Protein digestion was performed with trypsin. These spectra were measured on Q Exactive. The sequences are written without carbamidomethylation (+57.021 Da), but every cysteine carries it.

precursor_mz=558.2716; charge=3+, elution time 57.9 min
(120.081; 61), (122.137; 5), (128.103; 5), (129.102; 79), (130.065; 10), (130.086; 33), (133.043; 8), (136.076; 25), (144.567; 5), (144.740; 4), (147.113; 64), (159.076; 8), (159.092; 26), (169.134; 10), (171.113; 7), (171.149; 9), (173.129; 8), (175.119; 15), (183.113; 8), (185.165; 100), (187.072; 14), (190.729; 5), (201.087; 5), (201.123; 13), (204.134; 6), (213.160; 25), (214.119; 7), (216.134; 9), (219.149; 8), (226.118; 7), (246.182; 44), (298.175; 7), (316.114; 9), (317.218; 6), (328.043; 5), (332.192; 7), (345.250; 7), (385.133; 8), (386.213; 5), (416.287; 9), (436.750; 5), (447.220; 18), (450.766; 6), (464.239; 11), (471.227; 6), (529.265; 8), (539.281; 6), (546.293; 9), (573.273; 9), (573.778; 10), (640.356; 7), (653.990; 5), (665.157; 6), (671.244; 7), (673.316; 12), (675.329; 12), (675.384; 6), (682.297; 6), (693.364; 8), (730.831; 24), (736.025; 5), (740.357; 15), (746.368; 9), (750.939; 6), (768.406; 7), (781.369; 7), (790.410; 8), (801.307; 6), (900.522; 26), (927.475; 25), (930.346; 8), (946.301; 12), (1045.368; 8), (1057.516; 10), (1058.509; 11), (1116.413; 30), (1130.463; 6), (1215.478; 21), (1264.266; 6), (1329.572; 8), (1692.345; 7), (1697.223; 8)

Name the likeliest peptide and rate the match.
VLDAESMHDCVAVVK (near certain)

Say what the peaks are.
147.113 = y1+; 246.182 = y2+; 345.250 = y3+; 173.129 = y3++; 416.287 = y4+; 675.384 = y6+; 790.410 = y7+; 927.475 = y8+; 464.239 = y8++; 1058.509 = y9+; 573.273 = y10++; 673.316 = y12++; 730.831 = y13++; 213.160 = b2+; 129.102 = y1-H2O+; 130.086 = y1-NH3+; 185.165 = a2+; 316.114 = int(DAE); 133.043 = C(cam) immonium; 573.778 = y10++ isotope